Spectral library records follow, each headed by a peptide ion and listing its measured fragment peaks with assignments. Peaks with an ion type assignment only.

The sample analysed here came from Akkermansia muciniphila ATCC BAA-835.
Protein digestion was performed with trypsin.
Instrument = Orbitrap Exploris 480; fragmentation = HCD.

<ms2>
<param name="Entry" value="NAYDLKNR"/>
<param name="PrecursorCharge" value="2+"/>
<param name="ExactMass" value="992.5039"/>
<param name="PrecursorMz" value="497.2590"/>
<mz>101.108 136.076 158.092 169.061 175.119 186.087 242.187 289.162 349.149 404.719 417.258 440.238 530.341 627.359 645.368 808.431 879.471</mz>
<abundance>9 47 68 12 13 60 9 13 10 44 22 34 51 10 88 100 13</abundance>
<label>"imm(K)" "imm(Y)" "a2" "b2-NH3" "y1" "b2" "internal LK" "y2" "b3" "y6^2+" "y3" "y7^2+" "y4" "y5-H2O" "y5" "y6" "y7"</label>
</ms2>
Est. probability: 0.99

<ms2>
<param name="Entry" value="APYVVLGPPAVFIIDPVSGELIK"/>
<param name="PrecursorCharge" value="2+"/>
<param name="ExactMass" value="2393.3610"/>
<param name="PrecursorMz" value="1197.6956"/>
<mz>129.102 169.098 261.124 332.159 360.192 403.235 431.226 459.260 502.302 530.298 572.344 615.387 643.380 700.404 842.498 847.991 957.530 1070.606 1183.680 1330.754 1694.975 1752.002 1865.082</mz>
<abundance>29 17 25 39 39 26 65 30 34 67 18 21 37 47 100 91 24 18 17 23 75 68 24</abundance>
<label>"y1-H2O" "b2" "internal PY" "b3" "internal PYV" "a4" "b4" "internal PYVV" "a5" "b5" "internal PYVVL" "a6" "b6" "b7" "y8" "y16^2+" "y9" "y10" "y11" "y12" "y16" "y17" "y18"</label>
</ms2>
Est. probability: 0.99